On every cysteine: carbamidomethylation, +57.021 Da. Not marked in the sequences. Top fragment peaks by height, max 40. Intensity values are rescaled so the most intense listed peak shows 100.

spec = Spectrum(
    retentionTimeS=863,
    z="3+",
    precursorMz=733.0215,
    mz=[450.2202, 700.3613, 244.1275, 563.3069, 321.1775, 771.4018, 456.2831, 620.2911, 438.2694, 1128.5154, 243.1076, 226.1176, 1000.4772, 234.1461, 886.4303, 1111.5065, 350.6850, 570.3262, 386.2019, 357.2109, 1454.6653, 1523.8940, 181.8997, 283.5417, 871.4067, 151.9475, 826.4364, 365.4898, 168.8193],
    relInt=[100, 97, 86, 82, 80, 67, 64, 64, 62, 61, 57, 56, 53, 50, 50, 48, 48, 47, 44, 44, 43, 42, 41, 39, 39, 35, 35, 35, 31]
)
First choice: IDKVNQQDQQNDAHIESSK, 99%
Modified residues: none | Molecular formula: C89H145N29O36 | Calculated monoisotopic mass: 2196.0407 Da | Explained intensity: 80% | Backbone bonds with an ion: 13 of 18 | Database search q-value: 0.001 | Termini: one end was not made by the enzyme | Order taken from the database: I1-K3, D8-Q9, S18-K19
Identified fragments: 234.1461 [y2], 243.1076 [int. NQ], 244.1275 [int. DK], 321.1775 [y3], 350.6850 [y6^2], 357.2109 [b3], 386.2019 [y7^2], 438.2694 [b4-H2O], 450.2202 [y4], 456.2831 [b4], 563.3069 [y5], 570.3262 [b5], 620.2911 [y11-NH3^2], 700.3613 [y6], 771.4018 [y7], 826.4364 [b7], 871.4067 [y15^2], 886.4303 [y8], 1000.4772 [y9], 1111.5065 [y10-NH3], 1128.5154 [y10]

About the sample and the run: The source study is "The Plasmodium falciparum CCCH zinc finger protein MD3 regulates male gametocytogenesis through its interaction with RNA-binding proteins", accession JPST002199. The sample: organism: Plasmodium falciparum. The proteins underwent trypsin digestion. Fragmented by HCD.